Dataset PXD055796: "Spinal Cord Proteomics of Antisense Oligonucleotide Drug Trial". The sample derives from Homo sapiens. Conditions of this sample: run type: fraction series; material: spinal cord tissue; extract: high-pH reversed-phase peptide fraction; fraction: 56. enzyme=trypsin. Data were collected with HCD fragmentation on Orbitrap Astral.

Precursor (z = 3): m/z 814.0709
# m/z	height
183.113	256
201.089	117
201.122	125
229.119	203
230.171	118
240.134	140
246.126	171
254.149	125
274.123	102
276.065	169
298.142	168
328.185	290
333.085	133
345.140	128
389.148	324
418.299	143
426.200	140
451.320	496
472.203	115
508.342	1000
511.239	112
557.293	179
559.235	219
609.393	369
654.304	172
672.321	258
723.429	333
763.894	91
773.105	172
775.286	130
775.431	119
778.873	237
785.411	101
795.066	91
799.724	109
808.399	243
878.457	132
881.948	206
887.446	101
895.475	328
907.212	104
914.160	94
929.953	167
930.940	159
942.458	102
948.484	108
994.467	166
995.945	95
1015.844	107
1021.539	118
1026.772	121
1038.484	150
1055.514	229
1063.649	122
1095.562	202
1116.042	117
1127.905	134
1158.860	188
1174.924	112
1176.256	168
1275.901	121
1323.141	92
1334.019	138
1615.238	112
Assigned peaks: {"y1 +K(+304.21)": 451.32, "y2 +G": 508.34, "y3 +T": 609.39, "y4 +N": 723.43, "y6 +GD": 895.48, "y7 +C(+57.02)": 1055.51, "y11^2": 778.87, "y14^2 +DIV": 942.46, "b2 +IS": 201.12, "b6": 557.29, "b7 +D": 672.32, "b8 +I": 785.41, "y6-NH3": 878.46, "y7-NH3": 1038.48, "b2-H2O": 183.11, "b3-H2O": 254.15, "b7-H2O": 654.30, "precursor-NH3^3": 808.40, "internal DI": 229.12, "internal C(+57.02)L-CO": 246.13, "internal C(+57.02)L": 274.12, "internal DC(+57.02)": 276.07, "internal VDI": 328.19, "internal C(+57.02)GD": 333.09, "internal SAEG": 345.14, "internal LDC(+57.02)": 389.15}
Putative peptide: ISAEGVDIVLDC(+57.02)LC(+57.02)GDNTGK(+304.21)
Confidence: almost certain
Matched intensity: 56%
Bond coverage: 11 of 19
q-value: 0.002
From protein: Synaptic vesicle membrane protein VAT-1 homolog-like (VAT1L, Q9HCJ6)
Protein positions: 242-261
Protein's organism: Homo sapiens
Observed mass: 2439.191 Da